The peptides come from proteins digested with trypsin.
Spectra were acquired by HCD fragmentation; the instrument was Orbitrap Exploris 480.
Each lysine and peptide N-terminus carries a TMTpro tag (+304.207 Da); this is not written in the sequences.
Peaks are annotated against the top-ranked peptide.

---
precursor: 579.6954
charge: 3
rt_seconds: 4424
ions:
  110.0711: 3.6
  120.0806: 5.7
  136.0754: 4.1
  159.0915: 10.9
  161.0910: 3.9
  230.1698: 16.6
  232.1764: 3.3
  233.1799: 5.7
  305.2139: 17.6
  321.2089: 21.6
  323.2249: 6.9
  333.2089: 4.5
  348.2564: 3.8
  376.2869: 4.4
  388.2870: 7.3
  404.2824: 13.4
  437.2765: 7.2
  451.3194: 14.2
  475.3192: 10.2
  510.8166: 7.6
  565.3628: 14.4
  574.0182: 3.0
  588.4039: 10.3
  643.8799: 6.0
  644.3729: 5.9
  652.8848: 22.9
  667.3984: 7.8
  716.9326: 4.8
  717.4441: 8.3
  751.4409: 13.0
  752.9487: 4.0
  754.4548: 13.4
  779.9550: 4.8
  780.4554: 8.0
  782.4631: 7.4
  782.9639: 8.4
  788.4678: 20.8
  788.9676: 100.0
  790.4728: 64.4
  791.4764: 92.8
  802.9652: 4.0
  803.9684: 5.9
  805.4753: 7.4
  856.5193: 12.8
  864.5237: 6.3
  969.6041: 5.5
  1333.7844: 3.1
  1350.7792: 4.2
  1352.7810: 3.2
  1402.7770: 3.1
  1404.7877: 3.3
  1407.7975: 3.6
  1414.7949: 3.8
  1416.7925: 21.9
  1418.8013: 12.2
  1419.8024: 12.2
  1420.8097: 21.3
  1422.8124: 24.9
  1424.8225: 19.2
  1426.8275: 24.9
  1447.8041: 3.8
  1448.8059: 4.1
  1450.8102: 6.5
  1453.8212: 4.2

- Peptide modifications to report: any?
  No, there is none to report.

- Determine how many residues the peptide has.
  The peptide is 9 residues long.

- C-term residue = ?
  Lysine (K).

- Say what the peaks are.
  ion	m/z
whole tag	305.2139
y2	565.3628
y1	451.3194
b1	404.2824
y3	751.4409
b5-17	856.5193
imm W	159.0915
b3	588.4039
b2	475.3192
b4	717.4441
y8^2+	667.3984
y5^2+	510.8166
b5^2+	437.2765
y4	864.5237
b8^2+	643.8799
b6-17	969.6041
a1	376.2869
y8	1333.7844
p-17^3+	574.0182

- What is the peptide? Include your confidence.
  VALERIWNK, probability 0.99

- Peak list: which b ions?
  b1, b2, b3, b4, b5 and b8.